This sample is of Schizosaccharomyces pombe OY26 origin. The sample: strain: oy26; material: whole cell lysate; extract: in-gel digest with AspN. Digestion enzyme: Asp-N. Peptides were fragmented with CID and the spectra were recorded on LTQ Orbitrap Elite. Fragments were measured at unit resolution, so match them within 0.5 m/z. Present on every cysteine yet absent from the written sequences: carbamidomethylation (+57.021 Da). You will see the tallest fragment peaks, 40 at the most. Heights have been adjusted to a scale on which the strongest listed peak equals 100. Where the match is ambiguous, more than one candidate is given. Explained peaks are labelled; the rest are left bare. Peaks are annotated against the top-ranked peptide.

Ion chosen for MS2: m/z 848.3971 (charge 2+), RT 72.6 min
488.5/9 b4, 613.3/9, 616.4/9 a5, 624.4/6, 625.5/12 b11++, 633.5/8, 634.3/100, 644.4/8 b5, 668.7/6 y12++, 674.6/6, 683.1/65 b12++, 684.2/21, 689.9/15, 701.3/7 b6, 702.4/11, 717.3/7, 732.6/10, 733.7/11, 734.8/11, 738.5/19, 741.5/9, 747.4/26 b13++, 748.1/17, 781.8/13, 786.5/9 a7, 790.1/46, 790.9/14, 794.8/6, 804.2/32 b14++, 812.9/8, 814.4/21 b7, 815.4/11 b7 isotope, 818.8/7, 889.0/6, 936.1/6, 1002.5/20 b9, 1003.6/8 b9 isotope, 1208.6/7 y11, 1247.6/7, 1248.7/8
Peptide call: DIMKRGLGMSCDEIA (0.99)
Mods: only the fixed ones | Precursor error: +0.4 ppm | Bonds covered: 10 of 14 | Source protein: 6-phosphogluconate dehydrogenase, decarboxylating (SPBC660.16, P78812) | Location: 206-220 | Organism: Schizosaccharomyces pombe | Neutral mass: 1694.780 Da | Order not fixed by the main ion series: D1-M3, G8-M9, S10-C11